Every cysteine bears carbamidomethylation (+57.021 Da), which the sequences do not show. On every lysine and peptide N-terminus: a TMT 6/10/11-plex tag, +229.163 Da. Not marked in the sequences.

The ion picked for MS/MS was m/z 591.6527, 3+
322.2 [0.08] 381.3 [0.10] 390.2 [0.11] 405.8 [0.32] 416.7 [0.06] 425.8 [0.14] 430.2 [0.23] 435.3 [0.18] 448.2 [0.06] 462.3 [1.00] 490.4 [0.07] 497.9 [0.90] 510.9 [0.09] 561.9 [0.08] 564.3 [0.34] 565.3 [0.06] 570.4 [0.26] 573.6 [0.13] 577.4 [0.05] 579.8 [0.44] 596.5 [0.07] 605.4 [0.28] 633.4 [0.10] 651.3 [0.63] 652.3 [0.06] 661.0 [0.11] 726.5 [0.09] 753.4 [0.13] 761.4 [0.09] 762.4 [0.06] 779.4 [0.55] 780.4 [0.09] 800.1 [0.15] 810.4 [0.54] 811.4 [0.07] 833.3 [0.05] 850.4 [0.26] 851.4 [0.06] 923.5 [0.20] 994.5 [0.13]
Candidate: SIPPEGLAQSELM[+15.9949]R (near certain, 99%)
PTMs: oxidation on M13 | Precursor error: +1.2 ppm | Matched intensity: 85% | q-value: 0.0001 | Neutral mass: 1771.936 Da | Residues the ladder does not order: S1-I2, P3-E5
Fragment ions:
322.2 [0.08] [y(2)] 381.3 [0.10] [?] 390.2 [0.11] [y(6)^2] 405.8 [0.32] [b(6)^2] 416.7 [0.06] [y(7)-H2O^2] 425.8 [0.14] [y(7)^2] 430.2 [0.23] [b(2)] 435.3 [0.18] [y(3)] 448.2 [0.06] [?] 462.3 [1.00] [b(7)^2] 490.4 [0.07] [?] 497.9 [0.90] [b(8)^2] 510.9 [0.09] [y(9)^2] 561.9 [0.08] [b(9)^2] 564.3 [0.34] [y(4)] 565.3 [0.06] [y(4) M+1] 570.4 [0.26] [?] 573.6 [0.13] [?] 577.4 [0.05] [?] 579.8 [0.44] [?] 596.5 [0.07] [?] 605.4 [0.28] [b(10)^2] 633.4 [0.10] [y(5)-H2O] 651.3 [0.63] [y(5)] 652.3 [0.06] [y(5) M+1] 661.0 [0.11] [b(11)-H2O^2] 726.5 [0.09] [b(12)^2] 753.4 [0.13] [b(5)] 761.4 [0.09] [y(6)-H2O] 762.4 [0.06] [?] 779.4 [0.55] [y(6)] 780.4 [0.09] [y(6) M+1] 800.1 [0.15] [b(13)^2] 810.4 [0.54] [b(6)] 811.4 [0.07] [b(6) M+1] 833.3 [0.05] [y(7)-NH3] 850.4 [0.26] [y(7)] 851.4 [0.06] [y(7) M+1] 923.5 [0.20] [b(7)] 994.5 [0.13] [b(8)]

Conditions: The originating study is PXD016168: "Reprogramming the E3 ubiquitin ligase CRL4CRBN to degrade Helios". Sample species: Homo sapiens. Sample conditions: run type: fraction series; strain: Jurkat; material: cells; health: T-cell acute lymphoblastic leukemia cell line; time: 4 hours; tmt channels: vehicle (DMSO) x3, ALV1 1 µM, ALV2 1 µM; fraction: 6. The peptides result from digestion with trypsin. Tandem mass spectra were obtained on Orbitrap Fusion Lumos by means of CID fragmentation. Expect fragment mass errors of up to 0.5 m/z.